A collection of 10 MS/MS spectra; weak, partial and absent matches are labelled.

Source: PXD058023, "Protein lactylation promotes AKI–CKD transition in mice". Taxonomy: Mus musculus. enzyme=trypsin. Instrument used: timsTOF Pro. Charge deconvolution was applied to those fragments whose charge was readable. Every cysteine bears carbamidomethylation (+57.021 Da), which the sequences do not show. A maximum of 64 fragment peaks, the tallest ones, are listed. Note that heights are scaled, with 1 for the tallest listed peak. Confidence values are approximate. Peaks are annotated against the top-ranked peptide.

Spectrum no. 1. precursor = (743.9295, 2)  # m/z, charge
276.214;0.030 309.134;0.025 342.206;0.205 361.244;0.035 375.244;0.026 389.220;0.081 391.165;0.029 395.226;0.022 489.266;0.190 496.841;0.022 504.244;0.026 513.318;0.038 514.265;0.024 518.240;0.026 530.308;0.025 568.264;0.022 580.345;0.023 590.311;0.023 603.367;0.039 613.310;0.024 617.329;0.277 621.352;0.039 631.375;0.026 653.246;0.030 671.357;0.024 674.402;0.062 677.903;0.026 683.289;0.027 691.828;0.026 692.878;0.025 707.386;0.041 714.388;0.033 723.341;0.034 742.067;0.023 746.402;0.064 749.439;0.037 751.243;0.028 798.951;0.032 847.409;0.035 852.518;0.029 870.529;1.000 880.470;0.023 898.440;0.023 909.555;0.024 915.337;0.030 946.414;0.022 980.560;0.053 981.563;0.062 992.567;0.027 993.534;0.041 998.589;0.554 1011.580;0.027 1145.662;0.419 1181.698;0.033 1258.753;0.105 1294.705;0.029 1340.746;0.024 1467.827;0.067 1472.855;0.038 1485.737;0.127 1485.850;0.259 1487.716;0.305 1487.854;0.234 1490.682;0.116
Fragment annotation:
ion	m/z
y2	361.24
y4	603.37
y5	674.40
y7	870.53
y8	998.59
y9	1145.66
y10	1258.75
b3	342.21
b4	489.27
b5	617.33
b6	714.39
b11	1340.75
y7-H2O	852.52
y8-H2O	980.56
y8-NH3	981.56
y10-NH3++	621.35
y11-NH3++	677.90
int. LFQ	389.22
Plausible peptides:
#1 DLLFQPVAELK[hydroxyisobutyryl]K	high, 85%
Residues the ladder does not order: D1-L2, E9-L10

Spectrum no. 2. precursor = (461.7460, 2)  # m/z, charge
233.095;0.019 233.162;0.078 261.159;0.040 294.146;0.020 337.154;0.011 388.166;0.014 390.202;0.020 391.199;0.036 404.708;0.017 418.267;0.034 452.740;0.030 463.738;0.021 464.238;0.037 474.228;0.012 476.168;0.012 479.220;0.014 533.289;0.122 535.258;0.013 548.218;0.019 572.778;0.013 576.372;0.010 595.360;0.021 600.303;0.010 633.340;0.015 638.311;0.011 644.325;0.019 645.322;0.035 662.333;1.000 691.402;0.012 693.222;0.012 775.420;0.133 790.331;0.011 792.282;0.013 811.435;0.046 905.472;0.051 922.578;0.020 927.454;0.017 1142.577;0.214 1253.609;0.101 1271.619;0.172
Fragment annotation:
ion	m/z
y3	418.27
y4	533.29
y5	662.33
y6	775.42
b2	261.16
b3	390.20
y5-H2O	644.33
a2	233.16
p-H2O++	452.74
Plausible peptides:
#1 FIEDGK[hydroxyisobutyryl]K	low, 60%
#2 FIEGISEK	very low, 20%
#3 FIEDGKK[hydroxyisobutyryl]	very low, 10%

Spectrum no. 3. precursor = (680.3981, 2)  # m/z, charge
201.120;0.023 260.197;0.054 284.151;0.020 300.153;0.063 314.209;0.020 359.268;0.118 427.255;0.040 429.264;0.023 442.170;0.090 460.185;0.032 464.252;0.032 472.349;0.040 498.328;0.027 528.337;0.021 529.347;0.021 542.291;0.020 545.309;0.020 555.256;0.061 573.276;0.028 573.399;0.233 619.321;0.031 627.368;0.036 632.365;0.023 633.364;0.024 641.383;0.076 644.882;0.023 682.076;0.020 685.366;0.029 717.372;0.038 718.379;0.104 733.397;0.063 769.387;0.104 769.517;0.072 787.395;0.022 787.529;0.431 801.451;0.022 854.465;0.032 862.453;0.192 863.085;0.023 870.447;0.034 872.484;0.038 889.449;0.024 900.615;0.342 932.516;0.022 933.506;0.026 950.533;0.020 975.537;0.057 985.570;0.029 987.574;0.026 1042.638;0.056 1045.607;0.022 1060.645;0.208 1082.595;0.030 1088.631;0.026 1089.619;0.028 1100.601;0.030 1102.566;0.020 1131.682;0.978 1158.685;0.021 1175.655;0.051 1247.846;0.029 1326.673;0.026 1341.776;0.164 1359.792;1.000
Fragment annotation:
ion	m/z
y2	260.20
y3	359.27
y4	472.35
y5	573.40
y6	787.53
y7	900.62
y8	1060.65
y9	1131.68
b3	300.15
b4	460.19
b5	573.28
b6	787.40
b9	1100.60
y6-H2O	769.52
y8-H2O	1042.64
b4-H2O	442.17
b5-H2O	555.26
b6-H2O	769.39
b7-H2O	870.45
b9-H2O	1082.60
b9-NH3++	542.29
a2	201.12
p	1359.79
int. TLV	314.21
int. K[hydroxyisobutyryl]TLV	528.34
Plausible peptides:
#1 EVACLK[hydroxyisobutyryl]TLVLK	high, 90%
Residues the ladder does not order: E1-V2, L10-K11

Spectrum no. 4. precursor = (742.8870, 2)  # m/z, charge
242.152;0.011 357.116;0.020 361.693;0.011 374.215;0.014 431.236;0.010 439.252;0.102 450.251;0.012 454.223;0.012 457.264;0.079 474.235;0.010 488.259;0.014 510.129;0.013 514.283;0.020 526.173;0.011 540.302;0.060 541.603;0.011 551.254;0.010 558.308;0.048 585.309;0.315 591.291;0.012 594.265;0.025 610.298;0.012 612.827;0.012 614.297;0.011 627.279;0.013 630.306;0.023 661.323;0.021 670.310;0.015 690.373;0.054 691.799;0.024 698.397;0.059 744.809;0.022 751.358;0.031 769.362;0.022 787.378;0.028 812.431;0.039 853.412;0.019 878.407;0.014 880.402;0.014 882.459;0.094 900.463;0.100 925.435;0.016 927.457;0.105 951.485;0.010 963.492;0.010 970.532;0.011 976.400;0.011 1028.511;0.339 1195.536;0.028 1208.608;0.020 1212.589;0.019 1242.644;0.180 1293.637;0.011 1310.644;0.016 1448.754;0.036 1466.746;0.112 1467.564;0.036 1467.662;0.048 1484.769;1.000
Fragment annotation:
ion	m/z
y3	374.22
y4	488.26
y5	585.31
y6	698.40
y7	812.43
y8	927.46
y9	1028.51
y10	1242.64
b3	457.26
b4	558.31
b6	787.38
b7	900.46
b11	1310.64
y10-H2O++	612.83
b3-H2O	439.25
b4-H2O	540.30
b6-H2O	769.36
b7-H2O	882.46
b11-NH3	1293.64
p	1484.77
Plausible peptides:
#1 ELK[hydroxyisobutyryl]TDNLPNQAR	high, 90%
Residues the ladder does not order: E1-L2, Q10-A11

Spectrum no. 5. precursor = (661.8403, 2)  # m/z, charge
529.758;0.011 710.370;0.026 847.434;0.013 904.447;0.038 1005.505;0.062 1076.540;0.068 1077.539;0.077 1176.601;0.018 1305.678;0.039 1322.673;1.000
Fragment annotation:
ion	m/z
y5	710.37
y6	847.43
y7	904.45
y8	1005.51
y9	1076.54
p	1322.67
y9 isotope	1077.54
Plausible peptides:
#1 FVATGHGK[hydroxyisobutyryl]YEK	moderate, 80%
#2 FVATGHGKYEK[hydroxyisobutyryl]	very low, 5%

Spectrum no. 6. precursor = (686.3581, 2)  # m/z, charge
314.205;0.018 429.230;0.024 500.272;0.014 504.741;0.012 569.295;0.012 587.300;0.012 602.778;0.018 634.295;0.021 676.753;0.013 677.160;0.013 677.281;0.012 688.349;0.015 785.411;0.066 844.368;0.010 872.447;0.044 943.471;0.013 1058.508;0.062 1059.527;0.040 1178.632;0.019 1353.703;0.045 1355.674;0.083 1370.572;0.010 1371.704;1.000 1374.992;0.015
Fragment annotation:
ion	m/z
y6	688.35
y7	785.41
y8	872.45
y9	943.47
y10	1058.51
b2	314.21
b3	429.23
b4	500.27
b5	587.30
b5-H2O	569.30
b9-NH3++	504.74
p	1371.70
Plausible peptides:
#1 VK[hydroxyisobutyryl]DASPNQVAEK	low, 40%

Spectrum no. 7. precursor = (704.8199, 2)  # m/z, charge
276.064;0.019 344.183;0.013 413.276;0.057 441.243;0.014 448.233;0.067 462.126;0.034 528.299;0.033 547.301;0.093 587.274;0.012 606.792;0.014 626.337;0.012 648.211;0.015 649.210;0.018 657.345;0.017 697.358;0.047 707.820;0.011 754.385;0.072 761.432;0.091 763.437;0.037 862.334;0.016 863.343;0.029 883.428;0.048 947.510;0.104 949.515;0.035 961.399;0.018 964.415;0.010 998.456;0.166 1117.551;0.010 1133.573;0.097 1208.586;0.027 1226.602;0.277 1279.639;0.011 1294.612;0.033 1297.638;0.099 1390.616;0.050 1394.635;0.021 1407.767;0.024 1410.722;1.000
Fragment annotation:
ion	m/z
y3	448.23
y4	547.30
y5	761.43
y6	947.51
y8	1133.57
b2	276.06
b4	462.13
b5	648.21
b6	862.33
b7	961.40
Plausible peptides:
#1 DCDAWK[hydroxyisobutyryl]VCLR	high, 90%
Residues the ladder does not order: D1-C2, D3-A4, C8-R10

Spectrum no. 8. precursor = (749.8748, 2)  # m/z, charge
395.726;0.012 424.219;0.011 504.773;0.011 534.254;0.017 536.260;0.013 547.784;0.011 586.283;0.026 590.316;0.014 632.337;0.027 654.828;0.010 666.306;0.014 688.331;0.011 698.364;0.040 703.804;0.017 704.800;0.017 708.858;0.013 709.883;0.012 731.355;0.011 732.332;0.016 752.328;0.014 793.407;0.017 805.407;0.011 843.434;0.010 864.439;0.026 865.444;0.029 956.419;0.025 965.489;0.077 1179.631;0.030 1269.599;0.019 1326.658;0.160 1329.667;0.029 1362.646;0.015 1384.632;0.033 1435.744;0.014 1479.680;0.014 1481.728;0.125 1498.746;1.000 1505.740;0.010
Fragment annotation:
ion	m/z
y6	793.41
y7	864.44
y8	965.49
y9	1179.63
y9++	590.32
y10	1326.66
b4	534.25
y7-NH3++	424.22
y10-H2O++	654.83
b6-H2O	688.33
p	1498.75
Plausible peptides:
#1 TAM[Oxidation]K[hydroxyisobutyryl]TAEEFLQK	low, 40%

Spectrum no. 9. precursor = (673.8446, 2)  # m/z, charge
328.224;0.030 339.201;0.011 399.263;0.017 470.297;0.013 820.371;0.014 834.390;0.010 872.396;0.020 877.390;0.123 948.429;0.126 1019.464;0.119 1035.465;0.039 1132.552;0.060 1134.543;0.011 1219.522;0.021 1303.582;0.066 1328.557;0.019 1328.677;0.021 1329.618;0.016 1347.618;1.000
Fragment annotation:
ion	m/z
y7	820.37
y8	877.39
y9	948.43
y10	1019.46
y11	1132.55
b3	328.22
b4	399.26
b5	470.30
Plausible peptides:
#1 TLLAAGDK[hydroxyisobutyryl]DGDGK	very low, 35%

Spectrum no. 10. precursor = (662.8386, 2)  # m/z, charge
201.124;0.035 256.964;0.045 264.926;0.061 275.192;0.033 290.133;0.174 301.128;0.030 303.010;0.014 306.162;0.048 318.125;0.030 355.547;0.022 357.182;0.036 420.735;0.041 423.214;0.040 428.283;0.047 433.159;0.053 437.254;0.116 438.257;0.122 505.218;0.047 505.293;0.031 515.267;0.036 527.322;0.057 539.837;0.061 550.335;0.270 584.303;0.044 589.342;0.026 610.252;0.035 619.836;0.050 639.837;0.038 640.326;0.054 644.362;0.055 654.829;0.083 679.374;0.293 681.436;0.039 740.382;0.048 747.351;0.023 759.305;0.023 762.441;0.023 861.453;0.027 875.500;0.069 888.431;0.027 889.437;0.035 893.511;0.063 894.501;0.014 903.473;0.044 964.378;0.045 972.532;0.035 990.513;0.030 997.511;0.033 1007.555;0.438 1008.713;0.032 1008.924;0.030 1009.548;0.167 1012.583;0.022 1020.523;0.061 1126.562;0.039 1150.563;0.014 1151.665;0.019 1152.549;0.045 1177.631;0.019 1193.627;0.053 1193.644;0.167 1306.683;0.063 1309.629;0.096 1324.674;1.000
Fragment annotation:
ion	m/z
y3	437.25
y4	550.34
y5	679.37
y6	893.51
y7	1007.56
y8	1193.63
b2	318.13
b6	888.43
b8	1150.56
y6-H2O	875.50
y6-H2O++	438.26
a2	290.13
p	1324.67
Plausible peptides:
#1 MWNK[hydroxyisobutyryl]ELYVR	high, 90%
Residues the ladder does not order: Y7-V8